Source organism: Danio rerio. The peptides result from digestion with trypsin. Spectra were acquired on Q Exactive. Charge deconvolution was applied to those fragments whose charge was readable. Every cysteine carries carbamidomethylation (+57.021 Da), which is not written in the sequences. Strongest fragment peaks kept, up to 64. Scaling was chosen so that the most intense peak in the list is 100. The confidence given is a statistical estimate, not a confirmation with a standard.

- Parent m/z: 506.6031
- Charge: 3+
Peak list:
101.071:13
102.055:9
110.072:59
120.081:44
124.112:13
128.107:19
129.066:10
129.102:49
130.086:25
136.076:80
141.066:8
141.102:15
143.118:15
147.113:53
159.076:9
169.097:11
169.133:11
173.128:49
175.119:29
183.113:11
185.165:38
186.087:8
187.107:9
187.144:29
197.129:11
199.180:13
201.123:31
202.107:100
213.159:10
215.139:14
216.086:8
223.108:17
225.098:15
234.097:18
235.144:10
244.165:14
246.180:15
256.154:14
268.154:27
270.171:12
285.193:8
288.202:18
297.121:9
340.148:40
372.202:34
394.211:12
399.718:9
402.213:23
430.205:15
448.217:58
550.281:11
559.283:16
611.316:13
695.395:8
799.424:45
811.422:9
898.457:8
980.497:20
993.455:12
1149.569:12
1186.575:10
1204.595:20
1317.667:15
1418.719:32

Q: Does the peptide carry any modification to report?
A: Negative.

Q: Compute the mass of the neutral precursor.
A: 1516.787 Da [(m/z − 1.00728) × 3].

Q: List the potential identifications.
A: VTLSHTENINYVK
Assignment confidence: 0.99

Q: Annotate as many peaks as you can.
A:
  102.055 immonium E
  110.072 immonium H
  129.102 y(1)-H2O
  130.086 y(1)-NH3
  136.076 immonium Y
  147.113 y(1)
  173.128 a(2)
  183.113 b(2)-H2O
  201.123 b(2)
  246.180 y(2)
  550.281 y(9)-H2O^2
  559.283 y(9)^2
  980.497 y(8)
  1186.575 y(10)-H2O
  1204.595 y(10)
  1317.667 y(11)
  1418.719 y(12)

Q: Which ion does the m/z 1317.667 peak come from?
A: The ion observed at m/z 1317.667 is y(11). It represents the last 11 residues (LSHTENINYVK), charge 1+.

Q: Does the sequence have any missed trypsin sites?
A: The peptide contains none.

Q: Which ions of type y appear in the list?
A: y1, y2, y8, y9, y10, y11 and y12.